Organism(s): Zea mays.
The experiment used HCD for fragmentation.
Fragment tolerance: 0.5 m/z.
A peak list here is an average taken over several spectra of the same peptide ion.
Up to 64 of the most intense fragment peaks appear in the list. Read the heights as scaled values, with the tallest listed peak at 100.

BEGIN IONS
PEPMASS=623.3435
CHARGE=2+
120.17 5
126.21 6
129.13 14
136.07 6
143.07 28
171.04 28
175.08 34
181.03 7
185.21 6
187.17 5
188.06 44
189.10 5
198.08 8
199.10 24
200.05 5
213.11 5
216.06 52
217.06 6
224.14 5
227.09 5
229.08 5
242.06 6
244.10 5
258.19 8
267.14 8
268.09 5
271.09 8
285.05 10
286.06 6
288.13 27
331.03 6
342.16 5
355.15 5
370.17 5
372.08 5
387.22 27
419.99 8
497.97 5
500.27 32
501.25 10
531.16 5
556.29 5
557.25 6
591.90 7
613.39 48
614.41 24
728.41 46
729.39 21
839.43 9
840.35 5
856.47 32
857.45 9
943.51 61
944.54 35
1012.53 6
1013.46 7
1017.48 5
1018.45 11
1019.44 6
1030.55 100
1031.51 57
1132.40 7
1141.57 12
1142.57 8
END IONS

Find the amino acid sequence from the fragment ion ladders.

With a charge of 2+, the precursor at m/z 623.3435 amounts to 1244.672 Da as a neutral molecule.

y fragments, read from the C-terminus, starting with one water and one proton (19.018):
y1 175.08: +156.06 = R
y2 288.13: +113.05 = L/I
y3 387.22: +99.09 = V
y4 500.27: +113.05 = L/I
y5 613.39: +113.12 = L/I
y6 728.41: +115.02 = D
y7 856.47: +128.06 = K/Q
y8 943.51: +87.04 = S
y9 1030.55: +87.04 = S
The whole peptide (MH+) lies 215.13 above the last y ion, matching maybe K/Q + S, or N + T; order not shown

Together the steps give <215.13>SS(K/Q)DLLVLR, with each open stretch written as its mass. Leu and Ile weigh the same, so both are written L.

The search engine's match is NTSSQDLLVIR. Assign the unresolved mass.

- NT: calculated 215.091, observed 215.13
The peptide's calculated mass is 1244.672 Da.

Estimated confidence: 99%
Labelled peaks: 1030.55: y9; 943.51: y8; 1031.51: y9 isotope; 216.06: b2; 613.39: y5; 728.41: y6; 188.06: a2; 944.54: y8 isotope; 175.08: y1; 500.27: y4; 856.47: y7; 387.22: y3; 288.13: y2; 199.10: b2-NH3; 729.39: y6 isotope; 501.25: y4 isotope; 285.05: b3-H2O; 857.45: y7 isotope; 839.43: y7-NH3; 198.08: b2-H2O; 271.09: y2-NH3; 1013.46: y9-NH3; 1012.53: y9-H2O; 370.17: y3-NH3; 372.08: b4-H2O; 840.35: y7-NH3 isotope